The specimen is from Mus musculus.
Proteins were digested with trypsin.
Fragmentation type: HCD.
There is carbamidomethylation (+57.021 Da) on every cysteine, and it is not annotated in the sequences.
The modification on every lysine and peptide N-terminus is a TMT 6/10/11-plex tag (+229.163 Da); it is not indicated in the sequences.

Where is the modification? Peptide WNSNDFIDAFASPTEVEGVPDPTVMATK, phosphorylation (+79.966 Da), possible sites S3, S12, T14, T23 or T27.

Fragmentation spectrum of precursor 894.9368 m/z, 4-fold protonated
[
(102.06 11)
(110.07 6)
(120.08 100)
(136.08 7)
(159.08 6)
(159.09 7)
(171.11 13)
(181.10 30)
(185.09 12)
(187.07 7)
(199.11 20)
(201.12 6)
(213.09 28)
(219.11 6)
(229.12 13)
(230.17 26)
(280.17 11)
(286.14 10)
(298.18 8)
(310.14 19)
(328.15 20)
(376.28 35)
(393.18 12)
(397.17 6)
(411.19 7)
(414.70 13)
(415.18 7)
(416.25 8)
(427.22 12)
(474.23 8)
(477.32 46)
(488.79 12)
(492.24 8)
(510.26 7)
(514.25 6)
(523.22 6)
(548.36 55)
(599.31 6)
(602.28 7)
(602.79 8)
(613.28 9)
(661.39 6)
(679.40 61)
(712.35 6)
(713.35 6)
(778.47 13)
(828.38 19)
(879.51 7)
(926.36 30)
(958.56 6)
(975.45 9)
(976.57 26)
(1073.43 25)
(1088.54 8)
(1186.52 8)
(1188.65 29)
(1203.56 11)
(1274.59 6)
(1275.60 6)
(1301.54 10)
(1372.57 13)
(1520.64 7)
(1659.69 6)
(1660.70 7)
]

The modification must be on S3, not on S12, to fit b5 at 926.36, b6 at 1073.43 and b9 at 1372.57. ion(s): b5 at 926.36, b6 at 1073.43 and b9 at 1372.57 | fits: S3 | does not fit: T14. The signal assigned to b5 at 926.36, y7 at 976.57 and y9 at 1188.65 is compatible with S3 and not with T23. The answer is S3, corresponding to WNS[Phospho]NDFIDAFASPTEVEGVPDPTVMATK.

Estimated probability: 0.99
Peak identities:
immonium E 102.06
immonium F 120.08
int(AS) 159.08
immonium W 159.09
int(PT-CO) 171.11
int(PT-H2O) 181.10
int(SP) 185.09
int(DA) 187.07
int(PT) 199.11
int(TV) 201.12
int(PD) 213.09
int(AF) 219.11
int(ID) 229.12
tag ion 230.17
int(PTV-H2O) 280.17
int(SPT) 286.14
int(PTV) 298.18
int(PDP) 310.14
int(PTE) 328.15
y1 376.28
int(PDPT) 411.19
int(SPTE) 415.18
b1 416.25
int(PTEV) 427.22
y2 477.32
y7^2+ 488.79
int(PDPTV) 510.26
y3 548.36
b3-H3PO4 599.31
int(PTEVEG) 613.28
y4-H2O 661.39
y4 679.40
b4-H3PO4 713.35
y5 778.47
b5-H3PO4 828.38
y6 879.51
b5 926.36
y7-H2O 958.56
b6-H3PO4 975.45
y7 976.57
b6 1073.43
b7-H3PO4 1088.54
b7 1186.52
y9 1188.65
b8-H3PO4 1203.56
b9-H3PO4 1274.59
b9-H3PO4 M+1 1275.60
b8 1301.54
b9 1372.57
b12-NH3 1660.70